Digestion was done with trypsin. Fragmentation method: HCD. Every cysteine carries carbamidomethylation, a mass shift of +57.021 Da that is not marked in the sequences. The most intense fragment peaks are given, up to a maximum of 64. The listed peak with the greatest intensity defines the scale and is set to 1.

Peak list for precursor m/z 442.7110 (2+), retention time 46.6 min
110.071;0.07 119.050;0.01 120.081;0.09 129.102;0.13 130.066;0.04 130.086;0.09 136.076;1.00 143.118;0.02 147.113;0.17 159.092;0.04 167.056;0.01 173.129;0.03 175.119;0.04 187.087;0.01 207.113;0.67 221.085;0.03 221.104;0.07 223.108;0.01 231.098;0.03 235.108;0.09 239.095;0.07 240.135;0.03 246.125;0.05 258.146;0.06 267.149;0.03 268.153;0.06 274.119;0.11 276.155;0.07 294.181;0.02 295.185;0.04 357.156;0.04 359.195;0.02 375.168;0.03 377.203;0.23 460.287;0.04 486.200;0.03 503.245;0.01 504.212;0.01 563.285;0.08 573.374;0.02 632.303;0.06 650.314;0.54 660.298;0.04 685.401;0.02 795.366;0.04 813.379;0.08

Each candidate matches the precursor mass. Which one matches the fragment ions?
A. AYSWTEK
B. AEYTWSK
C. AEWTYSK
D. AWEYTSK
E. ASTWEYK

A - AYSWTEK. Per candidate, the matched b and y ions number 7 for A, 2 for B, 2 for C, 2 for D and 2 for E.

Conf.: 99%
What each peak is:
  129.102 y1-H2O
  130.086 y1-NH3
  136.076 imm. Y
  147.113 y1
  159.092 imm. W
  207.113 a2
  231.098 internal TE
  235.108 b2
  246.125 internal SW-CO
  258.146 y2-H2O
  274.119 internal SW
  276.155 y2
  357.156 internal SWT-H2O
  359.195 y3-H2O
  375.168 internal SWT
  377.203 y3
  504.212 internal SWTE
  563.285 y4
  632.303 y5-H2O
  650.314 y5
  795.366 y6-H2O
  813.379 y6